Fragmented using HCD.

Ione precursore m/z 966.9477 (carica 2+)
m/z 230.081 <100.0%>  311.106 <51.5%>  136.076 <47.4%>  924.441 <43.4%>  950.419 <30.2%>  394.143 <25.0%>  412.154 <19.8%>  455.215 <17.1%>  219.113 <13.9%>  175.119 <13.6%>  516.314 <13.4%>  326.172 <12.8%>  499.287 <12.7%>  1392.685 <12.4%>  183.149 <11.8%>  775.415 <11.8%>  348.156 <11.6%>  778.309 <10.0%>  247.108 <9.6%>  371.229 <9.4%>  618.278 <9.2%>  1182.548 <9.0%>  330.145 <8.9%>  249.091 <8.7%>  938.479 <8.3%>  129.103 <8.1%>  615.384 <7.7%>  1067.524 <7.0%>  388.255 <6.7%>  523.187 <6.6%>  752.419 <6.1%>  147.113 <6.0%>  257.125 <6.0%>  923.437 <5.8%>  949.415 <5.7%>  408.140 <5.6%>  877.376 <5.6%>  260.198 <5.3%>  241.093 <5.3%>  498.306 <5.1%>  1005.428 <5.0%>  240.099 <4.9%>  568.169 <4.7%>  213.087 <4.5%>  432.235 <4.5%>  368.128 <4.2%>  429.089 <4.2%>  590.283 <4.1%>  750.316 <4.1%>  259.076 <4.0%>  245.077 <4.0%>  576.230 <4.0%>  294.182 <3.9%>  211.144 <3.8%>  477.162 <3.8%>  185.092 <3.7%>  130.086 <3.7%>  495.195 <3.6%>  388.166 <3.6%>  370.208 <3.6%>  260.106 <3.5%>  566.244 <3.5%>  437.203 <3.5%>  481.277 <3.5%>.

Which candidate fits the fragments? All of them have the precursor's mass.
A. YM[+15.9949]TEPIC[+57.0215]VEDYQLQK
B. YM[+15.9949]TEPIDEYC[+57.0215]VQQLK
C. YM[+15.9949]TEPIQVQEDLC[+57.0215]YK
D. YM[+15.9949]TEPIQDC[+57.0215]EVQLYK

Option B. Matched b and y ions stand at 8 for A, 12 for B, 5 for C and 5 for D.

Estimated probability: 0.99
Fragment assignments:
129.103	y1-H2O
130.086	y1-NH3
136.076	imm Y
147.113	y1
247.108	b2-CH4SO
260.198	y2
311.106	b2
326.172	internal PID
348.156	b3-CH4SO
370.208	internal QQL
371.229	y3-NH3
388.166	internal C[+57.0215]VQ
388.255	y3
394.143	b3-H2O
408.140	internal DEY
412.154	b3
455.215	internal EPID
498.306	y4-H2O
499.287	y4-NH3
516.314	y4
523.187	b4-H2O
568.169	internal DEYC[+57.0215]
615.384	y5
618.278	internal PIDEY
775.415	y6
778.309	internal PIDEYC[+57.0215]
938.479	y7
1067.524	y8
1182.548	y9
1392.685	y11